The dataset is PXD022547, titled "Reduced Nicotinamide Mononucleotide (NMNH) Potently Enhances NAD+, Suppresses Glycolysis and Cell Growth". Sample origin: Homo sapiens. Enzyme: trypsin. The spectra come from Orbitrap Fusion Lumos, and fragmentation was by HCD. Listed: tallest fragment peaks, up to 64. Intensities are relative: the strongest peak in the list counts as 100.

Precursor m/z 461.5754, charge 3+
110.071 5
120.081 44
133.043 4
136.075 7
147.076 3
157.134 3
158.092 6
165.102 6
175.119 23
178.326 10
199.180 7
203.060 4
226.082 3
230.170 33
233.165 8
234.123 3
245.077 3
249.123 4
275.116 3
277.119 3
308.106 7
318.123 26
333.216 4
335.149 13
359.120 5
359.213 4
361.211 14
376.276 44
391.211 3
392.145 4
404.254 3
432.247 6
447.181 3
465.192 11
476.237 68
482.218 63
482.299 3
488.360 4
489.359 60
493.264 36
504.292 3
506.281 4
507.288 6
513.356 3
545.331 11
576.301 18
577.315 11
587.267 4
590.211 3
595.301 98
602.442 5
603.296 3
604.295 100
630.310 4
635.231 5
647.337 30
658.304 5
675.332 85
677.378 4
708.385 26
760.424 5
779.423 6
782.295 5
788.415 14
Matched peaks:
175.119 y1 +R
335.149 y2 +C(+57.02)
482.218 y3 +F
595.301 y4 +I
708.385 y5 +I
779.423 y6 +A
361.211 b1 +(+229.16)-M
476.237 b2 +D
604.295 b3 +Q
675.332 b4 +A
788.415 b5 +I
158.092 y1-17
318.123 y2-17
465.192 y3-17
587.267 b3-17
658.304 b4-17
333.216 a1
576.301 a3
647.337 a4
760.424 a5
308.106 int(FC(+57.02))
120.081 imm. F
133.043 imm. C(cam)
230.170 intact tag
Proposed peptides: {"(+229.16)-MDQAIIFC(+57.02)R": "confident, 99%"}
PTMs: a TMT 6/10/11-plex tag on the N-terminus and carbamidomethylation on C8; Molecular formula: C57[13C]4H100N15[15N]O16S2; Share of listed intensity explained: 69%; Measured neutral mass: 1381.704 Da; Residues whose order the peaks leave open: none